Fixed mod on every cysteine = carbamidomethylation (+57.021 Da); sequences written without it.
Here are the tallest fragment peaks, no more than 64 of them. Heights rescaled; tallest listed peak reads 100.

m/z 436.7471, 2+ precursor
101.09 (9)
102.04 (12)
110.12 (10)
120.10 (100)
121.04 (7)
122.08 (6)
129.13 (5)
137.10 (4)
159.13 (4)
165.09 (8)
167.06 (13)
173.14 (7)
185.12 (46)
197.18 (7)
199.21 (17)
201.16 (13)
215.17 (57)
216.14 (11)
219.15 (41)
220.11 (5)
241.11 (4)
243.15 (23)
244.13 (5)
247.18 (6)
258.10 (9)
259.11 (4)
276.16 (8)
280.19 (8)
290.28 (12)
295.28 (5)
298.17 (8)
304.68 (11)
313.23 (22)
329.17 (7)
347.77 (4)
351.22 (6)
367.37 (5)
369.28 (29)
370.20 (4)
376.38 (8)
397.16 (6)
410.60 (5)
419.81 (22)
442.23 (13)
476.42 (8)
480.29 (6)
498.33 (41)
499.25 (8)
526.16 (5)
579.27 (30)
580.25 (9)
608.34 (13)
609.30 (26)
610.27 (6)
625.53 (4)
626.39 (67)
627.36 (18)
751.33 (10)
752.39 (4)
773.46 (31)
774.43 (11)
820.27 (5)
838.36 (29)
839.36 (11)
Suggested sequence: VFQEALR[Label:13C(6)15N(4)], secure
Modifications: a heavy SILAC label on R7; Molecular formula: C33[13C]6H63N7[15N]4O11; Precursor error: +0.6 ppm; Source protein: Protein unc-45 homolog A (UNC45A, Q9H3U1); Residues: 127-133; Species: Homo sapiens; Precursor neutral mass: 871.480 Da; Stretches of unproven order: none
Fragment assignments:
120.10: imm(F)
167.06: y1-H2O
185.12: y1
219.15: a2
247.18: b2
280.19: y2-H2O
298.17: y2
351.22: y3-H2O
369.28: y3
370.20: y3+i
480.29: y4-H2O
498.33: y4
499.25: y4+i
608.34: y5-H2O
626.39: y5
627.36: y5+i
773.46: y6
774.43: y6+i

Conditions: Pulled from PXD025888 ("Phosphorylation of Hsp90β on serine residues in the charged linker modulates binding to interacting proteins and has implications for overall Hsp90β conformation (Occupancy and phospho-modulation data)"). The biological source of the sample is Homo sapiens. Instrument used: Orbitrap Fusion. Fragment masses are of low resolution, good to about 0.5 m/z.